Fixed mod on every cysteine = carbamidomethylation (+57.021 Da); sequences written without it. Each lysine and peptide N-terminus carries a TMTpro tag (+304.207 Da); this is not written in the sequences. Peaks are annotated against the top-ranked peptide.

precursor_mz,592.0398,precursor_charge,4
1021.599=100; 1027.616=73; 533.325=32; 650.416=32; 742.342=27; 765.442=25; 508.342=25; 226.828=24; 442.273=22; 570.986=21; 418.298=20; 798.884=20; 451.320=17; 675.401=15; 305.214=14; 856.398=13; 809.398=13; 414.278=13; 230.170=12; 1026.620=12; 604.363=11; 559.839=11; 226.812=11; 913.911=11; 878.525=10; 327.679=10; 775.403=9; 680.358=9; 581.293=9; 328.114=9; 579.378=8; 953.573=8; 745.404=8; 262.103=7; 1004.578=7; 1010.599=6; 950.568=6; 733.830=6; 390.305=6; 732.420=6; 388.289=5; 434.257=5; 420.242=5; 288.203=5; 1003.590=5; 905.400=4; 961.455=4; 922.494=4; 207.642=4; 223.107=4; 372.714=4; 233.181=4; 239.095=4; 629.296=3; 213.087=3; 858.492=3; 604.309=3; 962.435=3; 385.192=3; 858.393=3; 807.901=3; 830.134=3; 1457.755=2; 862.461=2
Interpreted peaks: y6 (858.393), y9^2 +NER (629.296), y11^2 +PE (742.342), y12^2 +I (798.884), y13^2 +D (856.398), y14^2 +N[Deamidated] (913.911), y15^2 +P (962.435), b1 +H (442.273), b3^2 +PN[Deamidated] (327.679), b4^2 +D (385.192), y11-NH3^2 (733.830), y14-NH3^2 (905.400), a1 (414.278), cleaved tag (305.214)
Interpretation: HPN[Deamidated]DIPENERDYYLER, 0.85
Mods: deamidation on N3
Monoisotopic mass: 2364.1307 Da
Species: Bdellovibrio bacteriovorus
Order taken from the database: P6-E7, N8-R10, D11-R16

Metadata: Digestion of the proteins employed trypsin. Data acquired on Orbitrap Fusion Lumos.